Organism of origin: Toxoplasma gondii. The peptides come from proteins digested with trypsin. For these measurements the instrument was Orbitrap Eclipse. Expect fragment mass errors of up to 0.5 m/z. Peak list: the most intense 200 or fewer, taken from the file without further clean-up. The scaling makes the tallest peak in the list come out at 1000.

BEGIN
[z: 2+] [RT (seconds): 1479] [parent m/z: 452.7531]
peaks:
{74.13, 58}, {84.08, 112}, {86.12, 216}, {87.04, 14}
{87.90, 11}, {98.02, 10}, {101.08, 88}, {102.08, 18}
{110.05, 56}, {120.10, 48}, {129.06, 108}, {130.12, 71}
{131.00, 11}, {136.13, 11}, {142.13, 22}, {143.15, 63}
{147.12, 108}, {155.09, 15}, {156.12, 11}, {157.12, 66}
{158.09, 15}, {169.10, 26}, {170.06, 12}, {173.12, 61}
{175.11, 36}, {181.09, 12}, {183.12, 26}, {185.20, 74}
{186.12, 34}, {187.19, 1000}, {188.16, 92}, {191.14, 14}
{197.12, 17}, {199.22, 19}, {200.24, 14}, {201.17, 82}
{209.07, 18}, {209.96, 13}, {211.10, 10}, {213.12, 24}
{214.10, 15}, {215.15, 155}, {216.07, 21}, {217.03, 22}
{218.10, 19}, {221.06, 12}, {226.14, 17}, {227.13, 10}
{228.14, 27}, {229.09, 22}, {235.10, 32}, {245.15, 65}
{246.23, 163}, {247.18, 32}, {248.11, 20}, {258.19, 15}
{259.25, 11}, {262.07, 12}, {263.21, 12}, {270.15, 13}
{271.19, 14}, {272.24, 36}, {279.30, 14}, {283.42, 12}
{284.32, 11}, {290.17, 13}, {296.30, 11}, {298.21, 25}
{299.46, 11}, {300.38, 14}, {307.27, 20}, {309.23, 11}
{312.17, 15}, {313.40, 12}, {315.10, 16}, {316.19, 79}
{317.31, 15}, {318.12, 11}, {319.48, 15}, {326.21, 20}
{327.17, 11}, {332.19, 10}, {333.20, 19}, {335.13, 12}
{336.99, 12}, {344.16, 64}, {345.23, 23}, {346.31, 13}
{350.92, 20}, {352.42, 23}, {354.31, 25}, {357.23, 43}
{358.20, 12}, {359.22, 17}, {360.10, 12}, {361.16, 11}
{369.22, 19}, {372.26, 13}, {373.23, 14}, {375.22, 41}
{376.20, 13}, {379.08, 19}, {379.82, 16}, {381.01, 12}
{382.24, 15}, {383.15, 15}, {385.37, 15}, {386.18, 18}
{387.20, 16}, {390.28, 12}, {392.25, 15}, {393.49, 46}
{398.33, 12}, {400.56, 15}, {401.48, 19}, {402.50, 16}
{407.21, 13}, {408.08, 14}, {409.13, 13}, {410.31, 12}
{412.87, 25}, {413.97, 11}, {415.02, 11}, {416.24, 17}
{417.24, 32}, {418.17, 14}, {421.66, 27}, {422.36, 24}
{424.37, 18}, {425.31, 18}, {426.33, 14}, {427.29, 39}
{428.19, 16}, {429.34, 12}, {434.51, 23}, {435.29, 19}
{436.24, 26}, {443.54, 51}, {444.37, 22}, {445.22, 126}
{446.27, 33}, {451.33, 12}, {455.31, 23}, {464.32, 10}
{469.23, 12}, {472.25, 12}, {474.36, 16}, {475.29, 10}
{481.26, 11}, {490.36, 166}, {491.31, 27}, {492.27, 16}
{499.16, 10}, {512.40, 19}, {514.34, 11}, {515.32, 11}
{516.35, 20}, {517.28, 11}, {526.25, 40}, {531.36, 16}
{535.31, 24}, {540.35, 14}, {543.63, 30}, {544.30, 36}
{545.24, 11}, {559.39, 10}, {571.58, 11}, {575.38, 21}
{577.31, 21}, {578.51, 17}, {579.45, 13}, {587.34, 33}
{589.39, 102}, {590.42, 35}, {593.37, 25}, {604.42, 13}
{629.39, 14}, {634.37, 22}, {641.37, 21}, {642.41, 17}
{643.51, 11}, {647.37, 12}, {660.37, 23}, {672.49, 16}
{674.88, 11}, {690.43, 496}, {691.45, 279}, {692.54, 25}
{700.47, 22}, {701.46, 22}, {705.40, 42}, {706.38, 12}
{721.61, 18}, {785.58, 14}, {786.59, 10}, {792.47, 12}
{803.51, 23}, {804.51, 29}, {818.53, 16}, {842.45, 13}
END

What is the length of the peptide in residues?
Number of residues: 8.

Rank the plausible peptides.
TLTVDEVK
Match confidence: very high, 99%
Lower-ranked matches: n/a

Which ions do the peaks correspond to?
147.12 = y1 | 246.23 = y2 | 375.22 = y3 | 490.36 = y4 | 589.39 = y5 | 690.43 = y6 | 803.51 = y7 | 215.15 = b2 | 316.19 = b3 | 129.06 = y1-H2O | 357.23 = y3-H2O | 298.21 = b3-H2O | 641.37 = b6-H2O | 74.13 = a1 | 187.19 = a2 | 86.12 = imm L/I | 358.20 = y3-H2O iso1 | 376.20 = y3 iso1 | 491.31 = y4 iso1 | 590.42 = y5 iso1 | 691.45 = y6 iso1

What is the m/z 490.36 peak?
The ion y4 gives the peak at m/z 490.36; it corresponds to the last 4 residues (DEVK), charge 1+.

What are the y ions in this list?
y1, y2, y3, y4, y5, y6 and y7.

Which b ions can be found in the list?
b2 and b3.

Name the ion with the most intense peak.
The ion a2 gives the peak at m/z 187.19; it corresponds to the first 2 residues (TL), charge 1+, minus CO.